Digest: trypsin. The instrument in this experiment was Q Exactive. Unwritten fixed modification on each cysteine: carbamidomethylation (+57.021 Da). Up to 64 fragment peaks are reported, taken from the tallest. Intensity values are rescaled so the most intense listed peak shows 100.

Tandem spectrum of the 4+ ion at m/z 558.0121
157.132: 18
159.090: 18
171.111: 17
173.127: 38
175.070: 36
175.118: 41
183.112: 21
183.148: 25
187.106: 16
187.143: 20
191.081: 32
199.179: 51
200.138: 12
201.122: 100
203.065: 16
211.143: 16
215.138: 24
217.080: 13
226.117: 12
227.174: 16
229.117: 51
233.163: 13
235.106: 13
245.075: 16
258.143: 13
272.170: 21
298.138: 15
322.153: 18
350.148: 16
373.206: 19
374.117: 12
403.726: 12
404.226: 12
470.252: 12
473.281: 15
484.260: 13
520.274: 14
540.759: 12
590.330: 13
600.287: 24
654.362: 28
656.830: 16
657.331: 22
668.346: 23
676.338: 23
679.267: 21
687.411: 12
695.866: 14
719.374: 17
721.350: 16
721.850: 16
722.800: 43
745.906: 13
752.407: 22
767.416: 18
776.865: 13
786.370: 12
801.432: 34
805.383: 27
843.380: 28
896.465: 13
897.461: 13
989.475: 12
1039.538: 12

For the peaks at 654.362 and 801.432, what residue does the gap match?
Spacing 147.070 -> phenylalanine (F), residue mass 147.068.

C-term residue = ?
Arginine (R)

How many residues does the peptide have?
Residues: 19.

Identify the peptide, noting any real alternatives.
DSLDLDEELCTHFGIAHTR (0.99)

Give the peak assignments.
mz,ion
175.118,y1
484.260,y4
654.362,y6
801.432,y7
1039.538,y9
520.274,y9 2+
600.287,y10 2+
656.830,y11 2+
721.350,y12 2+
843.380,y14 2+
203.065,b2
776.865,y13-H2O 2+
298.138,b3-H2O
175.070,a2
374.117,internal DEE
657.331,y11 2+ isotope
721.850,y12 2+ isotope

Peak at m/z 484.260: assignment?
m/z 484.260 is assigned as y4, that is, the last 4 residues (AHTR), charge 1+.

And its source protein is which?
glutamine--fructose-6-phosphate transaminase (isomerizing) (GFPT2, A0A671WGV0), residues 78 to 96.

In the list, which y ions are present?
y1, y4, y6, y7, y9, y10, y11, y12 and y14.

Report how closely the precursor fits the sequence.
Calculated m/z 558.0115 implies an error of +1.1 ppm.